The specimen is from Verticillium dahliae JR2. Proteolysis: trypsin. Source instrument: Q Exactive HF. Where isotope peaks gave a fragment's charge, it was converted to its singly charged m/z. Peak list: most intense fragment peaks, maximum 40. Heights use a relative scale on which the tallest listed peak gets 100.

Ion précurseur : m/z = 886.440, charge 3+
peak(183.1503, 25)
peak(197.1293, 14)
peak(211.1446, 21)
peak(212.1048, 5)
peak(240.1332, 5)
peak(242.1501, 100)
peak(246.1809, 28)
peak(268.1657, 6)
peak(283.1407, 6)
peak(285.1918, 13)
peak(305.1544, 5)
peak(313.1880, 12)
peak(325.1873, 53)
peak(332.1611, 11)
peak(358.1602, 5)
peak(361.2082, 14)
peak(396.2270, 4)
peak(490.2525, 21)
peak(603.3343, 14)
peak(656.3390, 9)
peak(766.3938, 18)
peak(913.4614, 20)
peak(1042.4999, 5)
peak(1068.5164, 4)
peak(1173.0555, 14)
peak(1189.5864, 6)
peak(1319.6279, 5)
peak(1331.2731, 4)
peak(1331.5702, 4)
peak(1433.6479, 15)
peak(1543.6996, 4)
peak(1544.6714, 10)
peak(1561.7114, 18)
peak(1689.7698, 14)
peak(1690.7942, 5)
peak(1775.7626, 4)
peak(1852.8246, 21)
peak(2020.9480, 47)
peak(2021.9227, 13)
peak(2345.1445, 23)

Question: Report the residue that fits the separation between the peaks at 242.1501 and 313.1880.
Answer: The distance between the peaks is 71.0379, which fits the residue mass of alanine (A), 71.0371.

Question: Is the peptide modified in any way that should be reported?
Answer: No, there is none to report.

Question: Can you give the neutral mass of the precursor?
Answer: 2656.298 Da; that is (m/z − 1.00728) times 3.

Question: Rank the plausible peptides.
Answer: GIAAPLNPAYKQDEFEFYIEDVK, probability 0.99

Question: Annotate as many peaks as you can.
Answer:
- 183.1503: int PL-CO
- 211.1446: int PL
- 212.1048: int NP
- 240.1332: int AAP
- 242.1501: b3
- 246.1809: y2
- 283.1407: int NPA
- 285.1918: a4
- 313.1880: b4
- 325.1873: int PLN
- 332.1611: int PAY
- 358.1602: int IED
- 361.2082: y3
- 396.2270: int APLN
- 490.2525: y4
- 603.3343: y5
- 656.3390: int PLNPAY
- 766.3938: y6
- 913.4614: y7
- 1042.4999: y8
- 1173.0555: y19^2
- 1189.5864: y9
- 1433.6479: y11
- 1543.6996: y12-H2O
- 1544.6714: y12-NH3
- 1561.7114: y12
- 1689.7698: y13
- 2020.9480: y16
- 2345.1445: y19

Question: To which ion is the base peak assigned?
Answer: Peak at m/z 242.1501, assigned b3: the first 3 residues (GIA), charge 1+.

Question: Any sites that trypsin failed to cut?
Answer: Total missed: 1 (after K11).

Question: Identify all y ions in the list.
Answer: y2, y3, y4, y5, y6, y7, y8, y9, y11, y12, y13, y16 and y19.